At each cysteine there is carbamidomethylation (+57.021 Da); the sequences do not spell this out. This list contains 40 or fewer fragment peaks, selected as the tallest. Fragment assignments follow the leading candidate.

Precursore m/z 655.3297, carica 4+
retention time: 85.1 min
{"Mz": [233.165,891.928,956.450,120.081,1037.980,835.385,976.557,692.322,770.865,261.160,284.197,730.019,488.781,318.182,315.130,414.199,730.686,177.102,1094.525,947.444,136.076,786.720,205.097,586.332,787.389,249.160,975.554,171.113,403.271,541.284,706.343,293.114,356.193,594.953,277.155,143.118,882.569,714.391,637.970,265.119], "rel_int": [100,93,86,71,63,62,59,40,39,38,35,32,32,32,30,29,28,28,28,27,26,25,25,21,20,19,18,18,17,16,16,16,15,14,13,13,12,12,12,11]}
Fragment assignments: 541.284 is y8++, 706.343 is y11++ +NTD, 770.865 is y12++ +E, 835.385 is y13++ +E, 891.928 is y14++ +L, 594.953 is y14+++, 956.450 is y15++ +E, 637.970 is y15+++, 1037.980 is y16++ +Y, 692.322 is y16+++, 1094.525 is y17++ +L, 730.019 is y17+++, 786.720 is y19+++ +GL, 261.160 is b2 +FL, 318.182 is b3 +G, 947.444 is y15-H2O++, 233.165 is a2, 143.118 is internal LG-CO, 171.113 is internal LG, 249.160 is internal LY-CO, 265.119 is internal YE-CO, 277.155 is internal LY, 284.197 is internal LGL, 293.114 is internal YE, 120.081 is F immonium, 136.076 is Y immonium
Call: FLGLLYELEENTDKAVECYRR
Confidence: very high, 99%
Formula: C116H180N30O37S | Explained intensity: 73% | Residues whose order the peaks leave open: F1-L2, N11-D13, K14-R21

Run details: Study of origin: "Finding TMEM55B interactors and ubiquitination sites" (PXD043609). Source organism: Homo sapiens. Recorded for this sample: strain: U2OS; material: cells; genotype: overexpression of TMEM55B-GFP; extract: GFP immunoprecipitation, gel bands. Digestion enzyme: trypsin. Setup: Orbitrap Fusion Lumos, HCD.